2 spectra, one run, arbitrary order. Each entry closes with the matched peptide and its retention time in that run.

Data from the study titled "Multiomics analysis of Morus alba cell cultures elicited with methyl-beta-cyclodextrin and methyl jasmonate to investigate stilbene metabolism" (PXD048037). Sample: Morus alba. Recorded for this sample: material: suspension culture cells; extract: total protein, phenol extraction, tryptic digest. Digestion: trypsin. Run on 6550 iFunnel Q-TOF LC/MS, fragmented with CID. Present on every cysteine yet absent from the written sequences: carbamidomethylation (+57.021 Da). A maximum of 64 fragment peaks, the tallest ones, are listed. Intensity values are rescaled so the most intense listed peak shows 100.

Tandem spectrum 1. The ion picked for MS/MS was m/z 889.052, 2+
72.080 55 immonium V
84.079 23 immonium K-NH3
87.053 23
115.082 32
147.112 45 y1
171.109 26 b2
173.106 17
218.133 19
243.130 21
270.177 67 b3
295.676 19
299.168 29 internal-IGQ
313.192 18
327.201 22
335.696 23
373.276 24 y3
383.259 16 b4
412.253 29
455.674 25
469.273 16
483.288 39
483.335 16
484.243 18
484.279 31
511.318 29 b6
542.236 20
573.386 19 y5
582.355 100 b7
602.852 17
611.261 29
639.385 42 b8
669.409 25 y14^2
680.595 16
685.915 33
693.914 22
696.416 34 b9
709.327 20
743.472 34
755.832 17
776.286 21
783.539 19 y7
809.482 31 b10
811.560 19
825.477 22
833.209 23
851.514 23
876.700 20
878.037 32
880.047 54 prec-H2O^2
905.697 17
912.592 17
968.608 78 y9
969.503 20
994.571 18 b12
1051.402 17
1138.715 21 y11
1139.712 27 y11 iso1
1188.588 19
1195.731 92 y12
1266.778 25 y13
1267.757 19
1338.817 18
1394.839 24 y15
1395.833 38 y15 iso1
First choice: VAVLGAAGGIGQPLSLLIK (prob. 99%)
Recorded at 95.9 min

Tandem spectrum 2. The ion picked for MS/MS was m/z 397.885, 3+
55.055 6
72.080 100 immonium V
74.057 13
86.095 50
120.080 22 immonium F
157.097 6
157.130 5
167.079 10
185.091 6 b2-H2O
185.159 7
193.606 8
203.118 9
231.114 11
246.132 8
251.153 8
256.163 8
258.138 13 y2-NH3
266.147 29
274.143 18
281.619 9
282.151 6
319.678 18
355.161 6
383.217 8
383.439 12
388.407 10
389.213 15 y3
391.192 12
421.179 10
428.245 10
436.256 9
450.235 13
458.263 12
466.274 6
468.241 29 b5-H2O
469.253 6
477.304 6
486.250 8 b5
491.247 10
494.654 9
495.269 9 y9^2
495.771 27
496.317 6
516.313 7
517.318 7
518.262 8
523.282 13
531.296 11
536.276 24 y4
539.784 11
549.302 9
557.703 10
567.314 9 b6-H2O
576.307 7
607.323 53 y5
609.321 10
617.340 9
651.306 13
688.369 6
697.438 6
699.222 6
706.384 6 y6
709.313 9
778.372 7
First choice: TTPSVVAFNQK (prob. 99%)
Recorded at 38.1 min